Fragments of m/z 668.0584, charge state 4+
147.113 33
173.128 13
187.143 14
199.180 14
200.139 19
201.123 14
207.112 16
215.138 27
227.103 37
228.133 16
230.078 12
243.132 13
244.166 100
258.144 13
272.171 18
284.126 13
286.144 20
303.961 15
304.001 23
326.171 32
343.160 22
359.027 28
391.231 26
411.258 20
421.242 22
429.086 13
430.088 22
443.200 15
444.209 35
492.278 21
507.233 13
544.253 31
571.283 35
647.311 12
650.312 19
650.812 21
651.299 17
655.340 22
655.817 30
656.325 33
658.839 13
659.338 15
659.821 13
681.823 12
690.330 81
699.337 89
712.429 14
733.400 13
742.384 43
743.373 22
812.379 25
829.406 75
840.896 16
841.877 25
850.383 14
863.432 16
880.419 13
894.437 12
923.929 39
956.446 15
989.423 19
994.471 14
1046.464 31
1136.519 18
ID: ASFHTPFSHLGQSPEGC[Carbamidomethyl]SSYTFPK (confident, 99%)
Mods: carbamidomethylation on C17; Molecular formula: C120H169N31O37S; Calculated mass: 2668.2016 Da; Mass error: +1.1 ppm; Share of listed intensity explained: 49%; Observed mass: 2668.204 Da; Order taken from the database: A1-H4, P6-Q12, P14-E15
Fragment matches: 147.11 y1, 244.17 y2, 391.23 y3, 492.28 y4, 655.34 y5, 742.38 y6, 829.41 y7, 989.42 y8, 1046.46 y9, 443.20 b4, 544.25 b5, 655.82 b12^2+, 699.34 b13^2+, 812.38 b15^2+, 840.90 b16^2+, 994.47 b9-H2O, 647.31 b12-NH3^2+, 690.33 b13-H2O^2+, 227.10 int PE, 284.13 int PEG, 656.33 b12^2+ iso1

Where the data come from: This one is from Bos taurus. Sample details: material: testes parenchyma. The proteins underwent trypsin digestion. The peptide ions were fragmented by HCD; the mass spectrometer was Q Exactive.